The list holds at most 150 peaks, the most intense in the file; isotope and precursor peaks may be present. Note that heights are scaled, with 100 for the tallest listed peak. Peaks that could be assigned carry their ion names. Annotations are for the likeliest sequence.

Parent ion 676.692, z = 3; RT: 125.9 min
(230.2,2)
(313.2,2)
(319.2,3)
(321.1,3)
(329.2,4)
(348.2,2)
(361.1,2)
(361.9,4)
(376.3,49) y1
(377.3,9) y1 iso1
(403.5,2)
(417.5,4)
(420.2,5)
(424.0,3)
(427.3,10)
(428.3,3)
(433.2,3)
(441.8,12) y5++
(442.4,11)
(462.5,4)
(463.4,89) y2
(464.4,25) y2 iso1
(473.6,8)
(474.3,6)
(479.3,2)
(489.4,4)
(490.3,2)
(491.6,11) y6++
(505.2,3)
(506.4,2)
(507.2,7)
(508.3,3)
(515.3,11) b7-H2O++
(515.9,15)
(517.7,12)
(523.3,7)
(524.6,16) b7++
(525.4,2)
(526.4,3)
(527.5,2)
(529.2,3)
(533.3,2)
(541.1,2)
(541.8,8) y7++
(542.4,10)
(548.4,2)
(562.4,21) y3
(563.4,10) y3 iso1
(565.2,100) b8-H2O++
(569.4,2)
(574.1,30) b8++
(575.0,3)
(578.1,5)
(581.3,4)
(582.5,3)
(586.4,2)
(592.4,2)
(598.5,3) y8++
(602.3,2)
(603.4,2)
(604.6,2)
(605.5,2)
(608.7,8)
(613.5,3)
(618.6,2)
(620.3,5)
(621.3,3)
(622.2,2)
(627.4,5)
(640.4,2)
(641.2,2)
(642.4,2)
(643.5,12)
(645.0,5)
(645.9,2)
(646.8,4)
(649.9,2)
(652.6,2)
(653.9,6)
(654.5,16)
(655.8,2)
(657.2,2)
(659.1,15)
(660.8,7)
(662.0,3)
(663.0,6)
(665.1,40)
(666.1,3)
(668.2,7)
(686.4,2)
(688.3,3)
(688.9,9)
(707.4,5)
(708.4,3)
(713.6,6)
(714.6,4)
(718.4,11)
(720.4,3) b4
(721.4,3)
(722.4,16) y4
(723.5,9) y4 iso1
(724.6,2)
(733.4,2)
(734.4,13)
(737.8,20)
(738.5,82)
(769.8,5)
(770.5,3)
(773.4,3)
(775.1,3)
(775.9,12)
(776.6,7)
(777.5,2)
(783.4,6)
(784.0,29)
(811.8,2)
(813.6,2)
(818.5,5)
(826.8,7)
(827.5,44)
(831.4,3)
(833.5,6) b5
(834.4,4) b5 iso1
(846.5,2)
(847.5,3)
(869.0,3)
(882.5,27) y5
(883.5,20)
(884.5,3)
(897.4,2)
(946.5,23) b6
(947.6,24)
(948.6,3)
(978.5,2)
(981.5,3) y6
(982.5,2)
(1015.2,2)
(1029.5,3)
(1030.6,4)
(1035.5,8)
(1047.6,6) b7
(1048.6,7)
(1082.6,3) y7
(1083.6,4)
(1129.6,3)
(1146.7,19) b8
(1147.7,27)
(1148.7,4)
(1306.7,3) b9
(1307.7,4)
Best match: (+229.16)-EVM(+15.99)DLITVC(+57.02)C(+57.02)VSK(+229.16)
Match confidence: 99%
Modified residues: a TMT 6/10/11-plex tag on the N-terminus, oxidation on M3, carbamidomethylation on C9, carbamidomethylation on C10 and a TMT 6/10/11-plex tag on K13 | Chemical formula: C80[13C]8H152N18[15N]2O27S3 | Theoretical neutral mass: 2027.0507 Da | Bonds covered: 9 of 12 | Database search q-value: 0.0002 | Protein's organism: Homo sapiens

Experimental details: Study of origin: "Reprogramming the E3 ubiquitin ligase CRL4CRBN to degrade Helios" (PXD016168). The sample was sourced from Homo sapiens. The sample: run type: fraction series; strain: Jurkat; material: cells; health: T-cell acute lymphoblastic leukemia cell line; time: 4 hours; tmt channels: vehicle (DMSO) x3, ALV1 1 µM, ALV2 1 µM; fraction: 9. Proteins were subjected to digestion with trypsin. Instrument used: Orbitrap Fusion Lumos. Fragmentation used: CID. Fragment tolerance: 0.5 m/z.